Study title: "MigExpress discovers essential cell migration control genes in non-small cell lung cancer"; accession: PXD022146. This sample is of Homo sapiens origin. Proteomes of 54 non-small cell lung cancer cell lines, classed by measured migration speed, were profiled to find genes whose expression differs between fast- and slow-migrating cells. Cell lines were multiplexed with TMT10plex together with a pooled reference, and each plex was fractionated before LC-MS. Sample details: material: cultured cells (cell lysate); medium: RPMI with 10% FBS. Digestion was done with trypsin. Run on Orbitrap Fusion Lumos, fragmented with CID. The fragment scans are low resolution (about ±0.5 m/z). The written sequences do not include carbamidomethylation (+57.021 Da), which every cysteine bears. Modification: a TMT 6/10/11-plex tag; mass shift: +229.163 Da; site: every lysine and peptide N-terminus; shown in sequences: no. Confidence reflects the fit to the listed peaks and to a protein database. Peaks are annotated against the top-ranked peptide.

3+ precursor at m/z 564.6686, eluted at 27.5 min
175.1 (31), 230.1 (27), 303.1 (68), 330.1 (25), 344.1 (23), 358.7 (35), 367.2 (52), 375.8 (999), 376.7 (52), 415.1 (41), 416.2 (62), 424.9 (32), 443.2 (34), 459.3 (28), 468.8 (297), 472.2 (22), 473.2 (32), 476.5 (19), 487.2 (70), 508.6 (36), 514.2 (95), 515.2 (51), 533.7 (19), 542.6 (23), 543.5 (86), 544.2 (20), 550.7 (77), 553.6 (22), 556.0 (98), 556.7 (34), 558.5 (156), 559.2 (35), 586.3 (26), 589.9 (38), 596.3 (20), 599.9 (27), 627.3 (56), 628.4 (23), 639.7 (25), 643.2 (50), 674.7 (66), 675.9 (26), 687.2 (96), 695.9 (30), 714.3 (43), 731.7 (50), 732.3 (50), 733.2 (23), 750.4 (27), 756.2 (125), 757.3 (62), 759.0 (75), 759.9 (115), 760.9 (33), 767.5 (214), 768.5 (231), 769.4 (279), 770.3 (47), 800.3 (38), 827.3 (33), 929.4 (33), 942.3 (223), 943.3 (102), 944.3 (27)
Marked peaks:
- y1, 175.1
- y4++, 375.8
- y6++, 468.8
- y8++, 589.9
- y10++, 674.7
- b1, 344.1
- b2, 415.1
- b3, 514.2
- b4, 627.3
- b5, 756.2
- b6, 827.3
- b7, 942.3
- b10++, 759.9
- p-H2O+++, 558.5
- b4 isotope, 628.4
- b5 isotope, 757.3
- b7 isotope, 943.3
Possible identities:
* NAVLEADFAKR [99%]
Modifications: only the fixed ones
Formula: C70[13C]8H128N18[15N]2O21
Theoretical neutral mass: 1690.9772 Da
Share of listed intensity explained: 50%
Bonds covered: 8 of 10
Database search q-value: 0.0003
Protein match: Proteasome subunit beta type-7 (PSMB7, Q99436)
Taxon: Homo sapiens
Order taken from the database: F8-K10